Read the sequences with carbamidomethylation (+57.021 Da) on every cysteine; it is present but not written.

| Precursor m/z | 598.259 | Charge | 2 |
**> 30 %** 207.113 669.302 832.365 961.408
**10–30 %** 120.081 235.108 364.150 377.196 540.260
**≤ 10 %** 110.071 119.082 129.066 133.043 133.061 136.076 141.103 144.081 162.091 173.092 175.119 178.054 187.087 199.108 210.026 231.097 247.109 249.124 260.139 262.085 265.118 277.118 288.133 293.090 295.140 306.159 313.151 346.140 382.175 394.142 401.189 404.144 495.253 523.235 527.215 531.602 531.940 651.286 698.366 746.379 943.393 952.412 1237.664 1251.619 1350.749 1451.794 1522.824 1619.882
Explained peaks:
- y1, 175.119
- y2, 306.159
- y3, 377.196
- y4, 540.260
- y5, 669.302
- y6, 832.365
- y7, 961.408
- b2, 235.108
- b3, 364.150
- b4, 527.215
- y4-NH3, 523.235
- y5-H2O, 651.286
- y7-H2O, 943.393
- b3-H2O, 346.140
- a2, 207.113
- int FE-CO, 249.124
- int FE, 277.118
- immonium F, 120.081
- immonium Y, 136.076
Match: SFEYEYAMR, high, 99%
Molecular formula: C54H74N12O17S | Matched intensity: 78% | Backbone bonds with an ion: 7 of 8 | Protein's organism: Homo sapiens | Observed mass: 1194.503 Da | Cleavage: one end was not made by the enzyme | Order not fixed by the main ion series: S1-F2

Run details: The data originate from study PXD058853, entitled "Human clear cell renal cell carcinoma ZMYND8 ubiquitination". Sample organism: Homo sapiens. Sample conditions: strain: HEK293T; material: cell lysate immunoprecipitate; genotype: overexpression of tagged ZMYND8, ubiquitin and SPOP. Proteins were subjected to digestion with trypsin. For these measurements the instrument was LTQ Orbitrap Elite. Note that fragments of known charge are reported as if singly charged.